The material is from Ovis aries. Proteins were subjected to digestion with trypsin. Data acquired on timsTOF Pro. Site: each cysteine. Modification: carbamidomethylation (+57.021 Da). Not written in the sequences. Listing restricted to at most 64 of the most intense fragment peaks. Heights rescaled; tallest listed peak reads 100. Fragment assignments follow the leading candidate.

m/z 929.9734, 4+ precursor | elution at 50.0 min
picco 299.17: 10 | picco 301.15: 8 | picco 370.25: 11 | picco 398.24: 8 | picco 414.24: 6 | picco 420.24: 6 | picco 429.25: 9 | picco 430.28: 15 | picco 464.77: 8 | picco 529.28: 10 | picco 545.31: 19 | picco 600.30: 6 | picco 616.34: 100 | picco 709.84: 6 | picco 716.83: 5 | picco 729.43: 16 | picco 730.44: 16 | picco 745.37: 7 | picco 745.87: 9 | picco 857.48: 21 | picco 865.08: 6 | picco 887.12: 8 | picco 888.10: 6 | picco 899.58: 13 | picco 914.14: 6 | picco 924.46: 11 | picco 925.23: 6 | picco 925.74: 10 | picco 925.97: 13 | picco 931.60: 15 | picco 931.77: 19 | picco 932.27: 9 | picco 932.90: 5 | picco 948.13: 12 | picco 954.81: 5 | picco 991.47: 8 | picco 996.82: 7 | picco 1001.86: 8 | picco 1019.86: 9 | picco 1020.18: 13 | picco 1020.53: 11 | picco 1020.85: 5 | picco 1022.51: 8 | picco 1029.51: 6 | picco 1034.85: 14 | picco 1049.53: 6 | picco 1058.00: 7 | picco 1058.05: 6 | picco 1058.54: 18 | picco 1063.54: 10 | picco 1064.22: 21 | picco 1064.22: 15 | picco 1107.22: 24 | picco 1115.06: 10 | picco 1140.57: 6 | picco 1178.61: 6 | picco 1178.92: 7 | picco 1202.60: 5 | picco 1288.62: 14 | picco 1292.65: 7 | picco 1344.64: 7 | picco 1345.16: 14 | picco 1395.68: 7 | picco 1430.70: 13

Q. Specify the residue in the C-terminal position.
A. R, that is, arginine.

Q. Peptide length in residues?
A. A total of 33 residues.

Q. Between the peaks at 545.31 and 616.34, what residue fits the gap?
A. The spacing of 71.03 matches alanine (A), whose residue mass is 71.04.

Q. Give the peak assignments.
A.
430.28 → y4+
545.31 → y5+ +D
616.34 → y6+ +A
729.43 → y7+ +L
857.48 → y8+ +Q
429.25 → y8++
464.77 → y9++ +A
1022.51 → y18++
1058.05 → y19++ +A
1292.65 → y23++
914.14 → y24+++ +R
1019.86 → y27+++ +GPY
1063.54 → y28+++ +M
1107.22 → y29+++ +M
299.17 → b3+ +LAN
398.24 → b4+ +V
529.28 → b5+ +M
745.37 → b13++
1344.64 → b23++
1430.70 → b25++ +TA
996.82 → b26+++ +Q
420.24 → y8-H2O++
1049.53 → y19-NH3++
370.25 → a4+
414.24 → internal-QLTA
745.87 → b13++ M+1
1345.16 → b23++ M+1

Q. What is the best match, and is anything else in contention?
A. {"LANVMMGPYRQDLLAQCDRVDQLTAQLADLAAR": "almost certain"}

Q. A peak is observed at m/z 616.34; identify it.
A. It is y6+ at m/z 616.34: the last 6 residues (ADLAAR), charge 1+.

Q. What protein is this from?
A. Vinculin (JEQ12_012988, A0A6P7DH72), residues 530 to 562 (not unique: other genes encoding it, 1).

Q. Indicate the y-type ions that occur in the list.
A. y4, y5, y6, y7, y8, y9, y18, y19, y23, y24, y27, y28 and y29.

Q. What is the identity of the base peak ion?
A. The ion y6+ accounts for m/z 616.34: the last 6 residues (ADLAAR), charge 1+.